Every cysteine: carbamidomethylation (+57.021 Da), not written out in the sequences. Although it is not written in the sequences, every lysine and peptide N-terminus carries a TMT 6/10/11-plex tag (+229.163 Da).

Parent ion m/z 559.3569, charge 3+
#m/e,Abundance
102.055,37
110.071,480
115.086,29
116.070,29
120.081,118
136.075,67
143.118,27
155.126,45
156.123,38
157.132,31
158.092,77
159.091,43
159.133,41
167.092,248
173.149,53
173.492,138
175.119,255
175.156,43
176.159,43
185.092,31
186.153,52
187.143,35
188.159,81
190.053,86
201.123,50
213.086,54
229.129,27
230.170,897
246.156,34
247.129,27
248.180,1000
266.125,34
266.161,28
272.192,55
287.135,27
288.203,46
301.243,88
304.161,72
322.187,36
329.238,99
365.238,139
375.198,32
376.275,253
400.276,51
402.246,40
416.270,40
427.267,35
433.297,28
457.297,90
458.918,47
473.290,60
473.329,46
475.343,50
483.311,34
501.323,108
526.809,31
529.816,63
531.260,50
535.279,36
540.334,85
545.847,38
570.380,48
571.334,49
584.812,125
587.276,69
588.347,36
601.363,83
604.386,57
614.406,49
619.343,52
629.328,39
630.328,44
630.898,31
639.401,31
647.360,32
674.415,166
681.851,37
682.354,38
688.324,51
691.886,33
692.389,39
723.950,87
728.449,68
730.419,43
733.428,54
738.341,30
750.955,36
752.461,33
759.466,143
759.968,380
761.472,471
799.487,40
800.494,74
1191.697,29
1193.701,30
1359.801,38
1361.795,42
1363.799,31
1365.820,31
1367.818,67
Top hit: VSGIKEEVK
Probability: 90%
Competing matches: none in contention
Modifications: only the fixed ones | Error: +0.0 ppm | Cleavages seen: 8 of 8 | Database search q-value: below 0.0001 | Protein: Reticulon (RTN4, A0A8D1UIZ3) | Residues: 678-686 | Neutral mass: 1675.049 Da | Order not shown by the fragments: none
Labelled peaks: {"230.170": "whole tag", "376.275": "y1", "674.415": "y8++", "329.238": "b1", "301.243": "a1", "601.363": "b7++", "473.290": "b3", "604.386": "y3", "733.428": "y4", "475.343": "y2", "416.270": "b2", "545.847": "y5++", "102.055": "E immonium", "630.898": "y7++"}

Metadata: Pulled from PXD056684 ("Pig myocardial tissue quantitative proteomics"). The sample analysed here came from Sus scrofa domesticus. The sample: strain: Large White; material: myocardial tissue. Peptides were generated by digestion with trypsin. Acquired on Orbitrap Fusion with HCD.